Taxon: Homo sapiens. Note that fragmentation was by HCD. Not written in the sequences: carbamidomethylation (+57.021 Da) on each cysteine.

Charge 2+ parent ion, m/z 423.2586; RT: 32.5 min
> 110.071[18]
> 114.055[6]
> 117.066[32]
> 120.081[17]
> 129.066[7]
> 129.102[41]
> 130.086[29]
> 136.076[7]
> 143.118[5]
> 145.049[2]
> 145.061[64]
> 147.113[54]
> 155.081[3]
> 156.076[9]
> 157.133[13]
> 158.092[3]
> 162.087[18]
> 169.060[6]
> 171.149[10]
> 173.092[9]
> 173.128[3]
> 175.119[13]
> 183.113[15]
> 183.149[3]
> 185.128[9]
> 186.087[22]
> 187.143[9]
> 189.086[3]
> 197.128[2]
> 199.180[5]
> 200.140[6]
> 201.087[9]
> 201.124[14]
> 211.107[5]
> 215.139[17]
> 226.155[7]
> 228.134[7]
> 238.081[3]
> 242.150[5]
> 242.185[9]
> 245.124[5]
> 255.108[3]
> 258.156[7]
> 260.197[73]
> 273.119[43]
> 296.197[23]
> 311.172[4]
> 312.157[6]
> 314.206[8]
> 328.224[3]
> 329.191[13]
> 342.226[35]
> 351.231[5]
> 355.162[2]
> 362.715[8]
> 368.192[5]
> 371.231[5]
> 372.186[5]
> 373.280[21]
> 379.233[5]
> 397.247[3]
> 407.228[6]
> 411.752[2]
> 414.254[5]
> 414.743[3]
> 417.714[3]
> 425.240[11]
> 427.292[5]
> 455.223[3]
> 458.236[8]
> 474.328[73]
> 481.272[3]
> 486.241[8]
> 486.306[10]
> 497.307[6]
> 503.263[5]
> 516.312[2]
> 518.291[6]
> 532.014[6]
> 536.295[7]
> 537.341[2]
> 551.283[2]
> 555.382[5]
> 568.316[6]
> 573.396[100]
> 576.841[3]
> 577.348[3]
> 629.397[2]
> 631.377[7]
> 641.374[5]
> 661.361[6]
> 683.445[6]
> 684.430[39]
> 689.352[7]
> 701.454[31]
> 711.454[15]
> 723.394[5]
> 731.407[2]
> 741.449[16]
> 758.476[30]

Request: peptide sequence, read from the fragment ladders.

The precursor has m/z 423.2586 and charge 2+, which gives a neutral mass of 844.503 Da.

Reading from the C-terminal end, the y series starts at water plus a proton (19.018):
y1 147.113: +128.095 = K
y2 260.197: +113.084 = L/I
y3 373.280: +113.083 = L/I
y4 474.328: +101.048 = T
y5 573.396: +99.068 = V
y6 701.454: +128.058 = Q
y7 758.476: +57.022 = G
From: last y ion; to: whole peptide (MH+); difference: 87.03 = S

The b-ion series, read from the N-terminus, with a start of 1.007 (one proton):
b2 145.061: +144.054 = a gap that fits G + S (order open)
b3 273.119: +128.058 = Q
b4 372.186: +99.067 = V

SGQVTILK matches; calculated mass 844.502 Da. The steps do not tell L from I, so the letters chosen there are not shown by the ladders.

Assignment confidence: high, 99%
Fragment assignments: [(573.396, "y5+"), (474.328, "y4+"), (260.197, "y2+"), (145.061, "b2+"), (147.113, "y1+"), (273.119, "b3+"), (129.102, "y1-H2O+"), (684.430, "y6-NH3+"), (342.226, "y6-H2O++"), (117.066, "a2+"), (701.454, "y6+"), (758.476, "y7+"), (130.086, "y1-NH3+"), (296.197, "int(VTI-H2O)"), (186.087, "int(GQ)"), (373.280, "y3+"), (215.139, "int(TI)"), (741.449, "y7-NH3+"), (183.113, "int(VT-H2O)"), (201.124, "int(VT)"), (242.185, "y2-H2O+"), (187.143, "int(TI-CO)"), (314.206, "int(VTI)"), (228.134, "int(QV)"), (200.140, "int(QV-CO)"), (683.445, "y6-H2O+"), (555.382, "y5-H2O+"), (351.231, "y6++"), (245.124, "a3+"), (372.186, "b4+"), (371.231, "y7-NH3++"), (427.292, "int(VTIL)"), (414.254, "precursor-H2O++"), (173.128, "int(VT-CO)"), (414.743, "precursor-NH3++"), (328.224, "int(TIL)"), (255.108, "b3-H2O+"), (455.223, "b5-H2O+"), (158.092, "int(GQ-CO)"), (355.162, "b4-NH3+"), (197.128, "int(TI-H2O)")]